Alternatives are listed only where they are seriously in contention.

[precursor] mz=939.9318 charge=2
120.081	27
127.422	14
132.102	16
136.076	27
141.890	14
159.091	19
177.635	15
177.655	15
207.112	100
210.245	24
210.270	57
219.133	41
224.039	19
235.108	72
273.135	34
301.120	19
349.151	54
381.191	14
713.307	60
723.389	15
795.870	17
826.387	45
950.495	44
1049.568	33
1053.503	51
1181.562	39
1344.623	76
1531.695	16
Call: SFNWYQQVIATNGESL plus a sodium ion in place of a proton (+21.982 Da), site not determined
Reliability: about even, 45%
Not ruled out: SFNWYQQVIATNGESI, carrying a sodium ion in place of a proton (+21.982 Da) at an undetermined site (about even, 45%)
Precursor neutral mass: 1877.849 Da
Peaks accounted for under the best match: 132.102 -> y1 | 219.133 -> y2 | 713.307 -> y7 | 826.387 -> y8 | 1053.503 -> y10 | 1181.562 -> y11 | 1344.623 -> y12 | 235.108 -> b2 | 349.151 -> b3 | 207.112 -> a2 | 120.081 -> immonium F | 136.076 -> immonium Y | 159.091 -> immonium W

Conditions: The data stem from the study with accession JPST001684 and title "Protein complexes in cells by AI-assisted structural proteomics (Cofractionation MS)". Sample: Bacillus subtilis subsp. subtilis str. 168. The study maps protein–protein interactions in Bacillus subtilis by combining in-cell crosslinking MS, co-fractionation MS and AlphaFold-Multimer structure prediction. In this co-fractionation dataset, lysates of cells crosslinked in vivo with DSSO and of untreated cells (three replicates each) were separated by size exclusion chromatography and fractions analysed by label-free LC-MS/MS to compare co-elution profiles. Conditions of this sample: strain: 168. Digestion of the proteins employed trypsin. The peptides were measured on Q Exactive.